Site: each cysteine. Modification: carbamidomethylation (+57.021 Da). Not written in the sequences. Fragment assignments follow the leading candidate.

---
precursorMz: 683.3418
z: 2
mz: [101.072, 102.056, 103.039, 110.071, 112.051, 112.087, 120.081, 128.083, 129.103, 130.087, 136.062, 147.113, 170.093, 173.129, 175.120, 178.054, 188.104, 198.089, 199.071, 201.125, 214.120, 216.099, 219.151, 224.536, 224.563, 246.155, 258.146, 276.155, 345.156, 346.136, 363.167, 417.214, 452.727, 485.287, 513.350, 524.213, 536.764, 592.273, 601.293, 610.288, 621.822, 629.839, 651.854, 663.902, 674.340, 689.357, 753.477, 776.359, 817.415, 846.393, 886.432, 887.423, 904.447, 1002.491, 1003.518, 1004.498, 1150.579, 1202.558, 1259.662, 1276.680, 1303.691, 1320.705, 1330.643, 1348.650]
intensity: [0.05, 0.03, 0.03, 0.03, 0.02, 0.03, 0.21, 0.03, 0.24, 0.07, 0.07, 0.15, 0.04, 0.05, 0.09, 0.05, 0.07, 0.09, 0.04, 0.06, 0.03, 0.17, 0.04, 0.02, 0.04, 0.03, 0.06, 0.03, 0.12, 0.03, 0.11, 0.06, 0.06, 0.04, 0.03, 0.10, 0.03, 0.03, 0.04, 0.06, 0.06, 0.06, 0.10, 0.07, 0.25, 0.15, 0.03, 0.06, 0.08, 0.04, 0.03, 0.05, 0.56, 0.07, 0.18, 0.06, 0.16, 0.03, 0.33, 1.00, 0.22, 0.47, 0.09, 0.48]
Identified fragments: 147.113 y1 +K; 276.155 y2 +E; 689.357 y5 +QRE; 817.415 y6 +Q; 904.447 y7 +S; 452.727 y7++; 1003.518 y8 +V; 1150.579 y9 +F; 216.099 b2 +QS; 363.167 b3 +F; 610.288 b10++; 129.103 y1-H2O; 130.087 y1-NH3; 258.146 y2-H2O; 886.432 y7-H2O; 887.423 y7-NH3; 198.089 b2-H2O; 199.071 b2-NH3; 345.156 b3-H2O; 346.136 b3-NH3; 536.764 b9-H2O++; 101.072 a1; 188.104 a2; 674.340 prec-H2O++; 102.056 immonium E; 112.087 immonium R-NH3; 120.081 immonium F
Likeliest peptide: QSFVSQQREEK
Reliability: 99%
Other contenders: none
Calculated mass: 1364.6684 Da
Precursor error: +0.4 ppm
Share of listed intensity explained: 43%
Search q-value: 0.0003
Order not fixed by the main ion series: Q1-S2, Q7-E9

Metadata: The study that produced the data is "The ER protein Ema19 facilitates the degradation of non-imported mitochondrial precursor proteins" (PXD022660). Species listed for the study: Chlamydomonas reinhardtii and Saccharomyces cerevisiae. Experimental condition: material: cell lysate; medium: full medium with 2% glucose; extract: GFP-Trap co-immunoprecipitation, on-bead tryptic digest. The protease here was trypsin. The instrument used was Q Exactive HF. Fragment m/z values are singly charged equivalents where a charge could be assigned, and as recorded otherwise.